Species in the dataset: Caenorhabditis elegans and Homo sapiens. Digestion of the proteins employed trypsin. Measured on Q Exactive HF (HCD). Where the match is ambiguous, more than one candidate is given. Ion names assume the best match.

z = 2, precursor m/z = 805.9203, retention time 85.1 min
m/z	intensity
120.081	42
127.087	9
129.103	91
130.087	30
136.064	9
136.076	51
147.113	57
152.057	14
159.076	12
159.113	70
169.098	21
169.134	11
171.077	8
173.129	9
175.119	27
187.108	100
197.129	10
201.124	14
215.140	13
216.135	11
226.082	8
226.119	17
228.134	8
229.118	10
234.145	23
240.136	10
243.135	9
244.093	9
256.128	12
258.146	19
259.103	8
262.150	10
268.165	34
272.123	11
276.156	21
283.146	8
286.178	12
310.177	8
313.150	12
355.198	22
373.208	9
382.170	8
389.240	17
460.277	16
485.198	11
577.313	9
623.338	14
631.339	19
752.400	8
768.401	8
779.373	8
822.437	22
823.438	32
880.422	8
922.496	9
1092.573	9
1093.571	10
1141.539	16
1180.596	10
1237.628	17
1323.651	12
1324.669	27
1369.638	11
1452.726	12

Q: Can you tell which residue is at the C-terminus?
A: Lysine [K].

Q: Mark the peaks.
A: 120.081 imm F, 129.103 y1-H2O, 130.087 y1-NH3, 147.113 y1, 216.135 y2-H2O, 234.145 y2, 577.313 y5, 779.373 y7, 880.422 y8, 1141.539 y10, 1369.638 y12

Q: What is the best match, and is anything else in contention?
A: KLEVFNTSDTLESK
Reliability: 99%
Close rivals: nothing close

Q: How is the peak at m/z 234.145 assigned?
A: Ion: y2. m/z: 234.145. Corresponds to the last 2 residues (SK), charge 1+.

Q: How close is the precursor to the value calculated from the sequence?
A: Error +3.8 ppm vs. calculated m/z 805.9172.

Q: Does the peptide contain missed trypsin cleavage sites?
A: Count: 1. Location: after K1.

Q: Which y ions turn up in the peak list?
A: y1, y2, y5, y7, y8, y10 and y12.